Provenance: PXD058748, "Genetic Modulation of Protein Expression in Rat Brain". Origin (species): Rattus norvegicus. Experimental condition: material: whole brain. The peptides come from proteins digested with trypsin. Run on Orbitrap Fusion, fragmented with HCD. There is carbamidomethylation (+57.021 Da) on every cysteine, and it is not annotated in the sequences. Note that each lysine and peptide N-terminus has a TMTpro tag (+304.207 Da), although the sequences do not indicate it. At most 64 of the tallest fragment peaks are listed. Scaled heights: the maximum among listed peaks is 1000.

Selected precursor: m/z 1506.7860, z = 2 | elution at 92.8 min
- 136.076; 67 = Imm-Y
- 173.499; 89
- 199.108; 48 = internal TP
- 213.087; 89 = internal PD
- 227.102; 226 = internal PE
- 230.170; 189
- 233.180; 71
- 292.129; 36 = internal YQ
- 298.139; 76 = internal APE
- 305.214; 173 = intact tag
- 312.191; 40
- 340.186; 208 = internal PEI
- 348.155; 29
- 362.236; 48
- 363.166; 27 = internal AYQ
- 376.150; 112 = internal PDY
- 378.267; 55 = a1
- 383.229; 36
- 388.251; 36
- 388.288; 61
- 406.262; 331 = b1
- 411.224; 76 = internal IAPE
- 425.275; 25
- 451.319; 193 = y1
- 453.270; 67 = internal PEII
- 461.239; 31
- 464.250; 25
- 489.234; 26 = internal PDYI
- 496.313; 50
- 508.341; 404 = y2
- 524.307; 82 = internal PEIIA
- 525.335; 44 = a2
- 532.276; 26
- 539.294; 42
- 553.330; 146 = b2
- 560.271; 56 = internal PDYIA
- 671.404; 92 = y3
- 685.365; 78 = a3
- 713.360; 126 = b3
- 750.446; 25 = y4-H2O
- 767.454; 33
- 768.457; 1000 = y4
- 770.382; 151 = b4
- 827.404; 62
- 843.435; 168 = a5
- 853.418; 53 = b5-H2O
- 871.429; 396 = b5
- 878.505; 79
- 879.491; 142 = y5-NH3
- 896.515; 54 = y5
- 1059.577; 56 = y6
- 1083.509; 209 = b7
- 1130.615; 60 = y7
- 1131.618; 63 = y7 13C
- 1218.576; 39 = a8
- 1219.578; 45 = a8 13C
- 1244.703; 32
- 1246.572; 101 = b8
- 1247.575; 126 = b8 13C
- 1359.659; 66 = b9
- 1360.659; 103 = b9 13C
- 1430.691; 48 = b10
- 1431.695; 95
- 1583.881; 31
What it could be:
* TFCGTPDYIAPEIIAYQPYGK [0.99]
Modified residues: only the fixed ones